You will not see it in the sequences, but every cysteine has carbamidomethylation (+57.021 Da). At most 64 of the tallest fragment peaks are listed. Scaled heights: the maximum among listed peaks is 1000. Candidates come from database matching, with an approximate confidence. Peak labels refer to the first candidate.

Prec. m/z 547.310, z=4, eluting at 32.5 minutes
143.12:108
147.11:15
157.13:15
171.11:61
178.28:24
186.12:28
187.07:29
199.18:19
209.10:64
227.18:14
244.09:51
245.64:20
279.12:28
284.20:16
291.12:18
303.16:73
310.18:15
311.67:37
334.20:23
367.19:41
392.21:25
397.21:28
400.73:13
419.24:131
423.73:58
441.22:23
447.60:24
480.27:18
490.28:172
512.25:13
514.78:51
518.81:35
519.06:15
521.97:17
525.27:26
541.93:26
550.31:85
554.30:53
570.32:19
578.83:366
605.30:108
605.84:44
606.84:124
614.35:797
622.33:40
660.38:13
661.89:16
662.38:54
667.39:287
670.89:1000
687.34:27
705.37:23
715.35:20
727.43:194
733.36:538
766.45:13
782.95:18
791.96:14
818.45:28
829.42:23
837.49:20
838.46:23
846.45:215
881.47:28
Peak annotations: y1 +K at 147.11; y11^2 at 578.83; y12^2 +A at 614.35; y13^2 +L at 670.89; y13^3 at 447.60; y14^2 +I at 727.43; b2 +HA at 209.10; b4 +PL at 419.24; b5 +A at 490.28; b5^2 at 245.64; b6 +D at 605.30; b6^2 at 303.16; b7 +Q at 733.36; b7^2 at 367.19; b8 +I at 846.45; b8^2 at 423.73; b9^2 +L at 480.27; y11-NH3^2 at 570.32; y12-NH3^2 at 605.84; y13-H2O^2 at 661.89; y13-NH3^2 at 662.38; y15-NH3^2 at 782.95; b7-H2O at 715.35; b8-NH3 at 829.42; a7 at 705.37; a8 at 818.45; internal-AV-CO at 143.12; internal-AV at 171.11; internal-AD at 187.07; internal-IL-CO at 199.18; internal-IL at 227.18; internal-DQ at 244.09; internal-PLAD at 397.21; internal-PLADQ at 525.27
Possible sequences:
1) HAPLADQILAGNAVRAGVREK	probable
Mods: none; Backbone bonds with an ion: 9 of 20; Species: Homo sapiens; Observed mass: 2185.211 Da; Residues the ladder does not order: H1-A2, P3-L4, G11-E20

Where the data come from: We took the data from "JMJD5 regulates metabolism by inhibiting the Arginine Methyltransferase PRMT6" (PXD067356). The study covers Homo sapiens and Mus musculus. The study asks how the dioxygenase JMJD5 acts on its targets and identifies arginine hydroxylation of ISY1, which then inhibits PRMT6. These runs analyse ISY1 in the presence of wild-type or catalytically dead JMJD5, in triplicate, presumably to detect the JMJD5-dependent hydroxylation. Conditions of this sample: genotype: JMJD5 wild type. The digesting enzyme was trypsin. Instrument: Orbitrap Fusion Lumos, HCD.